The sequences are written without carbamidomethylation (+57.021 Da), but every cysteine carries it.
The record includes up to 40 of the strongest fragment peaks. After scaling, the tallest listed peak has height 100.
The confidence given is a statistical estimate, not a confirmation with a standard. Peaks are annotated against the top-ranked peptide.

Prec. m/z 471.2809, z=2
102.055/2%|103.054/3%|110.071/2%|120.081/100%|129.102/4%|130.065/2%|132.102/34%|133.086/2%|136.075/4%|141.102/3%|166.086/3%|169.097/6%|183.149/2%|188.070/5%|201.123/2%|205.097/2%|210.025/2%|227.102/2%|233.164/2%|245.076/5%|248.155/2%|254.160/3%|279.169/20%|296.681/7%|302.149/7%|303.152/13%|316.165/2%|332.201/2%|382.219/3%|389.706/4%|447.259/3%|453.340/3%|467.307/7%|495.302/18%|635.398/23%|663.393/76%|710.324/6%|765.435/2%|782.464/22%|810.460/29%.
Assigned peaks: 132.10: y1, 279.17: y2, 447.26: y4, 254.16: b2, 382.22: b3, 495.30: b4, 248.16: b4^2, 296.68: b5^2, 663.39: b6, 332.20: b6^2, 810.46: b7, 467.31: a4, 635.40: a6, 782.46: a7, 141.10: int(PA-28), 169.10: int(PA), 316.17: int(PAF), 120.08: F immonium
What it could be: {"RPQLPAFL": "99%"}
PTMs: none
Intensity explained: 82%
Backbone bonds with an ion: 6 of 7
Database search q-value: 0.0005
Protein: Ubiquilin-2 (UBQLN2, Q9UHD9)
Protein positions: 427-434
Protein's organism: Homo sapiens
Observed mass: 940.547 Da

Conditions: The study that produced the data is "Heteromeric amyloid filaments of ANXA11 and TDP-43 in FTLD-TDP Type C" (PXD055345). The specimen is from Homo sapiens. Sarkosyl-insoluble filaments, HFIP disassembly, urea, reduction/alkylation, chymotrypsin digestion, STAGE-tip fractionation (5-60% MeCN), nanoLC C18, Q Exactive Plus, DDA top15. Sample details: material: prefrontal cortex, sarkosyl-insoluble filament extract; clinical group: FTLD-TDP type C; extract: sarkosyl-insoluble, chymotrypsin digest; fraction: 1. Proteins were digested with chymotrypsin. Spectra were recorded on Q Exactive Plus using HCD fragmentation.